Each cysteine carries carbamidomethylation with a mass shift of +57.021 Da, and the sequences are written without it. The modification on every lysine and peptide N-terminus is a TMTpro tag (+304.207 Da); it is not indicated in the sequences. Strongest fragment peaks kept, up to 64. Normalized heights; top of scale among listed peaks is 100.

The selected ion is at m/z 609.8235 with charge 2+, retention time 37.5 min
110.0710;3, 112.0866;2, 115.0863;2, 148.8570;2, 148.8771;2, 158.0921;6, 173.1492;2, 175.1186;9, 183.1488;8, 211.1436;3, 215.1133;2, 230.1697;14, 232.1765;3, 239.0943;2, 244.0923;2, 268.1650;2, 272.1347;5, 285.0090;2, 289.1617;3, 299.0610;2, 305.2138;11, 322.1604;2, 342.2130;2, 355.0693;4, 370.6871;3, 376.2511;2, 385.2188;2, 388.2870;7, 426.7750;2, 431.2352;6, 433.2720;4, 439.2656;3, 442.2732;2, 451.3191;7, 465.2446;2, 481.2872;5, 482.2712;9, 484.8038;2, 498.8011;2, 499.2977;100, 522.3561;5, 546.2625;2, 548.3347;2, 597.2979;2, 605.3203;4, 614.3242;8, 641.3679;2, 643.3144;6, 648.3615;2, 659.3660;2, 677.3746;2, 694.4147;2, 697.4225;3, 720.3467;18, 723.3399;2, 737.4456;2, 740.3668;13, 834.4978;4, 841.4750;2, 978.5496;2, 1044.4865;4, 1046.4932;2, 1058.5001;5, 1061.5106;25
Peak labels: y1 = 175.12; y3 = 289.16; y5 = 499.30; y6 = 614.32; b1 = 433.27; b3 = 605.32; b4 = 720.35; y1-NH3 = 158.09; y2-NH3 = 215.11; y3-NH3 = 272.13; y4-NH3 = 385.22; y5-NH3 = 482.27; y6-NH3 = 597.30; internal-PI-CO = 183.15; internal-PI = 211.14; internal-PIG = 268.17; immonium R-NH3 = 112.09; intact tag = 305.21
Possible sequences:
1. QGDDPIGGR 0.99
Modified residues: only the fixed ones | Calculated monoisotopic mass: 1217.6325 Da | Precursor mass error: -0.0 ppm | Matched intensity: 54% | Backbone bonds with an ion: 5 of 8 | Protein's organism: Mus musculus | Measured neutral mass: 1217.632 Da | Order not fixed by the main ion series: G2-D3, P5-I6

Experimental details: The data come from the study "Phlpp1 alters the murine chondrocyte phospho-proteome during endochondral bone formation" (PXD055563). Organism: Mus musculus. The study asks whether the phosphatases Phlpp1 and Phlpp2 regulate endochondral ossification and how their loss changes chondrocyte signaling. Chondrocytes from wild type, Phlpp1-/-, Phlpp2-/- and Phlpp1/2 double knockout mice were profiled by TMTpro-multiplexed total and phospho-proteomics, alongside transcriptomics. Peptides were produced with trypsin as the protease. The instrument was Orbitrap Fusion Lumos.